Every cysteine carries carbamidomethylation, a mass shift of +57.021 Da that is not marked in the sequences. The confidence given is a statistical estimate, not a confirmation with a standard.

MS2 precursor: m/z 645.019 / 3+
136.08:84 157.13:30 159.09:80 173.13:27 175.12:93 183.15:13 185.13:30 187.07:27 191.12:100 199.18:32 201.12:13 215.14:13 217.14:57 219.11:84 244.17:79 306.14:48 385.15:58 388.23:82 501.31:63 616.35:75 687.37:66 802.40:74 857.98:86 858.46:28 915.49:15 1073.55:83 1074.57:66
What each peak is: 175.12 = y1, 388.23 = y4, 501.31 = y5, 616.35 = y6, 687.37 = y7, 802.40 = y8, 915.49 = y9, 1073.55 = y11, 857.98 = y17^2, 219.11 = b2, 306.14 = b3, 191.12 = a2, 157.13 = int AL-CO, 173.13 = int SL-CO, 185.13 = int AL, 187.07 = int DA, 201.12 = int SL
Likeliest peptide: FASLEALKSAIDADIAAAR, near certain, 99%
Chemical formula: C85H141N23O28
Calculated monoisotopic mass: 1932.0316 Da
Matched intensity: 66%
Backbone bonds with an ion: 10 of 18
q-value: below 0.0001
Observed mass: 1932.035 Da
Stretches of unproven order: F1-A2, L4-K8, S9-A10

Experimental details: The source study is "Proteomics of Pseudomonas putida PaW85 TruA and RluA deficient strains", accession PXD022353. Sample organism: Pseudomonas putida KT2440. Conditions of this sample: strain: PaW85 (KT2440 isogenic); material: whole cells; genotype: wild type; medium: M9 glucose + casamino acids; time: mid-log phase. Protein digestion was performed with trypsin. For these measurements the instrument was LTQ Orbitrap XL.